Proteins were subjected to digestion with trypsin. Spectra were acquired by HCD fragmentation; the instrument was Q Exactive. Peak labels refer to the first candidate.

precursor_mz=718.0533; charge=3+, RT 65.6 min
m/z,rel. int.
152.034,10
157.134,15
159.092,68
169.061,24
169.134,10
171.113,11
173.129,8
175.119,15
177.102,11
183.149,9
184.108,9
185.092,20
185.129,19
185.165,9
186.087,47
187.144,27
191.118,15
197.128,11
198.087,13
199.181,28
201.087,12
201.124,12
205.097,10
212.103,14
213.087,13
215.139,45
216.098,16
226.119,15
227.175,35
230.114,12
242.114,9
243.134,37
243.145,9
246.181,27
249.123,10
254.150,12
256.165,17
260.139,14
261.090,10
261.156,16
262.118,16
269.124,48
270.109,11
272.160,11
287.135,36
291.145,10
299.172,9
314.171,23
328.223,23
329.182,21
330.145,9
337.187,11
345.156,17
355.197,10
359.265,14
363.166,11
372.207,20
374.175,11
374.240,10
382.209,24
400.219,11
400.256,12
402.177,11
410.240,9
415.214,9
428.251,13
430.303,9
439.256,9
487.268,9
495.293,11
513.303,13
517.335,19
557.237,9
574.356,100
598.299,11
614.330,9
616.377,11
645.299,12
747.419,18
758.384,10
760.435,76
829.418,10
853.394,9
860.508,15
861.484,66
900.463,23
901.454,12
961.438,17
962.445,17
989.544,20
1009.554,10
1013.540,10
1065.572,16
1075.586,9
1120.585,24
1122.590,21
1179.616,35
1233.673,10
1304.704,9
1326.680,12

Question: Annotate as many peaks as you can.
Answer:
Imm-W: 159.092
b2-NH3: 169.061
b2: 186.087
internal-GSA-H2O: 198.087
internal-GSA: 216.098
y2: 246.181
internal-SAL-H2O: 254.150
internal-FGG: 262.118
b3-H2O: 269.124
b3-NH3: 270.109
internal-SAL: 272.160
b3: 287.135
internal-LEA: 314.171
internal-TLL: 328.223
internal-GSAL: 329.182
internal-TWG: 345.156
y3: 359.265
internal-GGFT: 363.166
y7-NH3 2+: 372.207
b4-H2O: 382.209
b4: 400.219
internal-WGSA: 402.177
y4: 430.303
b5-H2O: 495.293
b5: 513.303
y5: 517.335
y6: 574.356
y7: 760.435
y8: 861.484
y10: 1065.572
y11: 1122.590
y12: 1179.616
y13: 1326.680

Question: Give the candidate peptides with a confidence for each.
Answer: {"GQTLLLEAFGGGFTWGSALVK": "very strong, 99%"}

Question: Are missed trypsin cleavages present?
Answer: Zero.